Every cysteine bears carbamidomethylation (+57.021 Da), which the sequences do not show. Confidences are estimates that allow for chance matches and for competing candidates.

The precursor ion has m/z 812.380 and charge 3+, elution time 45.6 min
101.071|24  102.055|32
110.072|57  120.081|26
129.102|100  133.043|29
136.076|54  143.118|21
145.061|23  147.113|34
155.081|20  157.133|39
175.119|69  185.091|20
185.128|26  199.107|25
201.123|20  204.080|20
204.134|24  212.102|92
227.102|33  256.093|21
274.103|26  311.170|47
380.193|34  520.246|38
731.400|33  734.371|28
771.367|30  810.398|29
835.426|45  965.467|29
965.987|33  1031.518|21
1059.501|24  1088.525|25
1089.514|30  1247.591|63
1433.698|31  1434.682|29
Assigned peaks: y1 +R = 175.12 | y6 = 520.25 | y8 +TI = 734.37 | y9 +T = 835.43 | y11 +SH = 1059.50 | y13 +ST = 1247.59 | y15 +SV = 1433.70 | y17^2 +SV = 810.40 | y20^2 +PNV = 965.47 | b2 +SG = 145.06 | b3 +E = 274.10 | b3-H2O = 256.09 | int. PNV = 311.17 | immonium E = 102.06 | immonium H = 110.07 | immonium C(cam) = 133.04
Candidate: SGECAPNVSVSVSTSHTTISGGGSR with an M+1 precursor (70%); SGECAPN(+0.98)VSVSVSTSHTTISGGGSR (20%)
Deamidation and a 13C precursor both add about 1 Da.
Source protein: Keratin, type II cytoskeletal 1 (KRT1, P04264); Residues: 494-518; Species: Homo sapiens

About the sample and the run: The sample material stems from Homo sapiens. Recorded for this sample: material: peripheral blood mononuclear cells; treatment: inflammatory stimulation; extract: nuclear proteins; method: Q Exactive LC-MS/MS. Ion dissociation was performed by HCD.